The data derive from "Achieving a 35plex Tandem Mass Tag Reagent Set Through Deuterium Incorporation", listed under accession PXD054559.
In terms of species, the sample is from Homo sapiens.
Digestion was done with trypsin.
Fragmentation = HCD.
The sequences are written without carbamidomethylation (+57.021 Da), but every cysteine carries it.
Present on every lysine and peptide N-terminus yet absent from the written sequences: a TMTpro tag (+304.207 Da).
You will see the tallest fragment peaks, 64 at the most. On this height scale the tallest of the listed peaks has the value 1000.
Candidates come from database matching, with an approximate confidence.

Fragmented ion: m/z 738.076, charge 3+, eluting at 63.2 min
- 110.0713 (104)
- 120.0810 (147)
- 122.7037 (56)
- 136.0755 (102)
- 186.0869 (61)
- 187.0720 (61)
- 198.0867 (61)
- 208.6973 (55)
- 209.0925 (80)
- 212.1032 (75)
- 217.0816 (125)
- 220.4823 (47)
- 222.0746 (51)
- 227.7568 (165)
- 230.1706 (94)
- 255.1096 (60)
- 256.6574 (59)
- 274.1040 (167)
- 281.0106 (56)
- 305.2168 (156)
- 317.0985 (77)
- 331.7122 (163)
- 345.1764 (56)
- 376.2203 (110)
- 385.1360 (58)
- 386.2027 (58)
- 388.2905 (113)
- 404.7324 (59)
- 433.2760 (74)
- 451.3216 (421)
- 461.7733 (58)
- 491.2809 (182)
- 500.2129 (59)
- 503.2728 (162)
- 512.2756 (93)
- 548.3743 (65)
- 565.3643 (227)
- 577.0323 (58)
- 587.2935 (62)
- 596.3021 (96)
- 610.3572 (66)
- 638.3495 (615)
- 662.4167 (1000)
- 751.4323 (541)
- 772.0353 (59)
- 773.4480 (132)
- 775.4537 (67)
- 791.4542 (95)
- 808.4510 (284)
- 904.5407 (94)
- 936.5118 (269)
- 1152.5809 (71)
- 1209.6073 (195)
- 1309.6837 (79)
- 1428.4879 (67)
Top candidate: GEFLGQSEGVIEPNK (0.99)
PTMs: only the fixed ones; Monoisotopic mass: 2211.2032 Da; Intensity explained: 68%; Source protein: Golgin-45 (BLZF1, Q9H2G9); Location: 107-121; Taxon: Homo sapiens; Measured neutral mass: 2211.206 Da; Order taken from the database: G1-E2, S7-E8
Annotation: 120.0810 imm(F), 186.0869 internal-GQ, 187.0720 internal-EG, 212.1032 internal-PN, 217.0816 internal-SE, 274.1040 internal-SEG, 305.2168 cleaved tag, 331.7122 y3(2+), 386.2027 internal-LGQS, 451.3216 y1, 491.2809 b2, 565.3643 y2, 610.3572 a3, 638.3495 b3, 662.4167 y3, 751.4323 b4, 773.4480 y4-18, 791.4542 y4, 808.4510 b5, 904.5407 y5, 936.5118 b6, 1152.5809 b8, 1209.6073 b9